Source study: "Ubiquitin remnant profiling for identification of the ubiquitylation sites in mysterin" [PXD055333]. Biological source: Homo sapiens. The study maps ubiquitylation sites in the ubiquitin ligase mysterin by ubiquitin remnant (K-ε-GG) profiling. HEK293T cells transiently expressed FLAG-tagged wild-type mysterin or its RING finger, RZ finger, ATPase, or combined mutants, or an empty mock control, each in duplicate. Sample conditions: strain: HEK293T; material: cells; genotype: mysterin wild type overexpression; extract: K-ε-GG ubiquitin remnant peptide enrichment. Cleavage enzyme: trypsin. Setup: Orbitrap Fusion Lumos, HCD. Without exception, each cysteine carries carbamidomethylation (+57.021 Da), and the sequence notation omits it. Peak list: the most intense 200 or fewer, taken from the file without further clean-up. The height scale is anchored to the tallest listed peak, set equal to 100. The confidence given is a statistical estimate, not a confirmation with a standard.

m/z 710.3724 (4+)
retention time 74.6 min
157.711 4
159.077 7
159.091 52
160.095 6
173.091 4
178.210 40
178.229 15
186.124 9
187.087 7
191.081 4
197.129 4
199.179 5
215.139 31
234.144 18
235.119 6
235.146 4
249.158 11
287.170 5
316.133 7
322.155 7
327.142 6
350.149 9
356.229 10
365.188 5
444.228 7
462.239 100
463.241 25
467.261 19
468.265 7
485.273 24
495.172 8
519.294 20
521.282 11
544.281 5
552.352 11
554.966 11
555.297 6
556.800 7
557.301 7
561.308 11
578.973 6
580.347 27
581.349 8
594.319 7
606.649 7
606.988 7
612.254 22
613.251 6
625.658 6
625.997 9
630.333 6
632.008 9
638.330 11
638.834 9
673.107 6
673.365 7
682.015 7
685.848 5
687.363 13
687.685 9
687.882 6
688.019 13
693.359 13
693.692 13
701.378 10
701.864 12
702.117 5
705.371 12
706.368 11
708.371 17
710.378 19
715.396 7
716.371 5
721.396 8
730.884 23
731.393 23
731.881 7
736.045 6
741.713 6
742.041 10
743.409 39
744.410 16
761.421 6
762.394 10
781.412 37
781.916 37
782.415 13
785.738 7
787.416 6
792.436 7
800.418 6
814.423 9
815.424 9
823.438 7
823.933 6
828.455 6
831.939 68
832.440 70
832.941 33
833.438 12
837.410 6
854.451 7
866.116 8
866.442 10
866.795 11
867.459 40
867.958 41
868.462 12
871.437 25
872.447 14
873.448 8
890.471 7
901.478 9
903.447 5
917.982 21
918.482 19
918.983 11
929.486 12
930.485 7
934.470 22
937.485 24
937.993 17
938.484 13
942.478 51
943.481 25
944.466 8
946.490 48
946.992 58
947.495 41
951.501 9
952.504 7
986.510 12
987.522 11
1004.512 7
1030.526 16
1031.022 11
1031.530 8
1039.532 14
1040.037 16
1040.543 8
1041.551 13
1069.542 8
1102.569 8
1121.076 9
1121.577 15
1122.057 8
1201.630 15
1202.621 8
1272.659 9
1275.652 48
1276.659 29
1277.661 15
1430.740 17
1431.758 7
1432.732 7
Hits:
  ELK[+114.0429]IYWGTATTGKPHVAYFVPMSK 99%
Elemental formula: C133H200N32O35S
Bonds covered: 19 of 23
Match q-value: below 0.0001
Protein: Tyrosine--tRNA ligase, cytoplasmic (YARS1, P54577)
Protein positions: 35-58
Order not shown by the fragments: E1-L2, G12-K13, P14-H15, S23-K24
Peaks accounted for: 159.077 internal-GT, 159.091 imm(W), 160.095 imm(W) M+1, 173.091 internal-TA, 186.124 internal-GK, 197.129 internal-VP, 215.139 a2, 234.144 y2, 235.119 internal-PH, 235.146 y2 M+1, 287.170 internal-TGK, 316.133 internal-PMS, 322.155 internal-YW-CO, 350.149 internal-YW, 356.229 internal-LK[+114.0429], 365.188 y3, 444.228 y4-H2O, 462.239 y4, 463.241 y4 M+1, 467.261 b3-H2O, 468.265 b3-H2O M+1, 485.273 b3, 519.294 internal-K[+114.0429]IY, 521.282 y9(2+), 544.281 y5-NH3, 554.966 y15(3+), 555.297 y15(3+) M+1, 561.308 y5, 580.347 b4-H2O, 581.349 b4-H2O M+1, 630.333 b10-H2O(2+), 638.330 y11(2+), 638.834 y11(2+) M+1, 693.359 y19(3+), 693.692 y19(3+) M+1, 705.371 internal-K[+114.0429]IYW, 706.368 internal-K[+114.0429]IYW M+1, 708.371 y6, 730.884 y13(2+), 743.409 b5-H2O, 744.410 b5-H2O M+1, 761.421 b5, 781.412 y14(2+), 781.916 y14(2+) M+1, 782.415 y14(2+) M+2, 823.438 y15-NH3(2+), 823.933 y15-NH3(2+) M+1, 831.939 y15(2+), 832.440 y15(2+) M+1, 832.941 y15(2+) M+2, 833.438 y15(2+) M+3, 866.116 y22(3+), 867.459 y16(2+), 867.958 y16(2+) M+1, 868.462 y16(2+) M+2, 871.437 y7, 872.447 y7 M+1, 873.448 y7 M+2, 890.471 b15-H2O(2+), 917.982 y17(2+), 918.482 y17(2+) M+1, 918.983 y17(2+) M+2, 929.486 b6-H2O, 930.485 b6-H2O M+1, 937.485 y18-H2O(2+), 937.993 y18-H2O(2+) M+1, 942.478 y8, 943.481 y8 M+1, 946.490 y18(2+), 946.992 y18(2+) M+1, 947.495 y18(2+) M+2, 986.510 b7-H2O, 1004.512 b7, 1030.526 y19-H2O(2+), 1031.022 y19-H2O(2+) M+1, 1031.530 y19-H2O(2+) M+2, 1039.532 y19(2+), 1040.037 y19(2+) M+1, 1040.543 y19(2+) M+2, 1041.551 y9, 1121.076 y20(2+), 1121.577 y20(2+) M+1, 1275.652 y11, 1276.659 y11 M+1, 1277.661 y11 M+2